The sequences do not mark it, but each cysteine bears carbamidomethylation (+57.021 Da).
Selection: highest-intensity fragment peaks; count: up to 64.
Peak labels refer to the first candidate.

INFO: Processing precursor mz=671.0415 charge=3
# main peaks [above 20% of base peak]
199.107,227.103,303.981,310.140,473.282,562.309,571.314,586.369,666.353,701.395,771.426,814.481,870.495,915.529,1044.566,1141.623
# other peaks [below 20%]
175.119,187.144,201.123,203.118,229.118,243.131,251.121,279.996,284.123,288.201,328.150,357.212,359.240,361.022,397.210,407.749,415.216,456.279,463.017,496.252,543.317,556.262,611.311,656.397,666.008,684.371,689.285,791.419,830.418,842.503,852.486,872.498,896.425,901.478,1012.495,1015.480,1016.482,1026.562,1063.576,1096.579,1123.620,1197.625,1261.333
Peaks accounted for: 175.119 y1 | 288.201 y2 | 359.240 y3 | 473.282 y4 | 586.369 y5 | 701.395 y6 | 814.481 y7 | 407.749 y7++ | 915.529 y8 | 1044.566 y9 | 1141.623 y10 | 571.314 y10++ | 357.212 b3 | 456.279 b4 | 543.317 b5 | 656.397 b6 | 771.426 b7 | 870.495 b8 | 1096.579 b10 | 1197.625 b11 | 684.371 y6-NH3 | 1026.562 y9-H2O | 1123.620 y10-H2O | 562.309 y10-H2O++ | 852.486 b8-H2O | 842.503 a8 | 199.107 PE-CO internal | 201.123 SI internal | 227.103 PE internal | 229.118 LD internal | 310.140 PET-H2O internal | 328.150 PET internal | 415.216 LDVS internal | 556.262 PETLD internal
Ranking:
1) KLDVSIDVPETLDLNALR (prob. 99%)
Modified residues: none; Molecular formula: C88H151N23O30; Share of listed intensity explained: 77%; Bonds covered: 15 of 17; Protein's organism: Danio rerio; Observed mass: 2010.103 Da

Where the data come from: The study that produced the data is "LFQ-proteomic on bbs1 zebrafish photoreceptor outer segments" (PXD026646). Material from Danio rerio was analysed. The digesting enzyme was trypsin. Instrument = Q Exactive HF; fragmentation = HCD.